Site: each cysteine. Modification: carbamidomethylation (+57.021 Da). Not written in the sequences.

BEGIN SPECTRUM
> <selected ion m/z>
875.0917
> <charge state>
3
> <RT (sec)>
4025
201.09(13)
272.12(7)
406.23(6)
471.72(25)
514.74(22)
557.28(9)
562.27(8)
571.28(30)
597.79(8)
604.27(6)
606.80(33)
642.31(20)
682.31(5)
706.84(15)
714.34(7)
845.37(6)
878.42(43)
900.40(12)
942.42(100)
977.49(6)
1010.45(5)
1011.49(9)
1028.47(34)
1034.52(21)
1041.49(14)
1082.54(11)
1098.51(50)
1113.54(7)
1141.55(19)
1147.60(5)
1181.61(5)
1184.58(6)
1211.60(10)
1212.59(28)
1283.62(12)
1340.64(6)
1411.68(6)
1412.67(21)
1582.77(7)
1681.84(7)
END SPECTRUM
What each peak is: [(201.09, "int. AE"), (272.12, "int. AAE"), (406.23, "y4"), (471.72, "y8^2"), (514.74, "b9^2"), (562.27, "b10-H2O^2"), (571.28, "b10^2"), (597.79, "b11-H2O^2"), (606.80, "b11^2"), (642.31, "b12^2"), (682.31, "y6"), (706.84, "b13^2"), (714.34, "b6"), (845.37, "y7"), (878.42, "y8-CH4SO"), (900.40, "b8"), (942.42, "y8"), (977.49, "y9-CH4SO"), (1010.45, "b9-H2O"), (1028.47, "b9"), (1034.52, "y10-CH4SO"), (1041.49, "y9"), (1098.51, "y10"), (1141.55, "b10"), (1147.60, "y11-CH4SO"), (1211.60, "y11"), (1212.59, "b11"), (1283.62, "b12"), (1340.64, "y12"), (1411.68, "y13"), (1412.67, "b13"), (1582.77, "b15"), (1681.84, "b16")]
Candidate: EVAREEGEQLAAELGVPYM[Oxidation]ETSAK (prob. 99%)
Mods: oxidation on M19
Elemental formula: C111H179N29O42S
Calculated mass: 2622.2483 Da
Precursor mass error: +1.9 ppm
Share of listed intensity explained: 92%
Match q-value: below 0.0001
Protein match: Rab8D, RAB family GTPase (Rab8D, D7FJP9)
Protein positions: 140-163
Observed mass: 2622.253 Da
Order taken from the database: E1-E6, G7-E8, M19-E20, T21-K24

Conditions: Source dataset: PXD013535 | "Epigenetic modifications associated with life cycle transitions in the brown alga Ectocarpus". The specimen is from Ectocarpus siliculosus. Conditions of this sample: strain: Ec32; material: histones from isolated nuclei; extract: acid-extracted histones, SDS-PAGE gel band, protease digest. Digested with trypsin. Data were collected with HCD fragmentation on Q Exactive HF-X.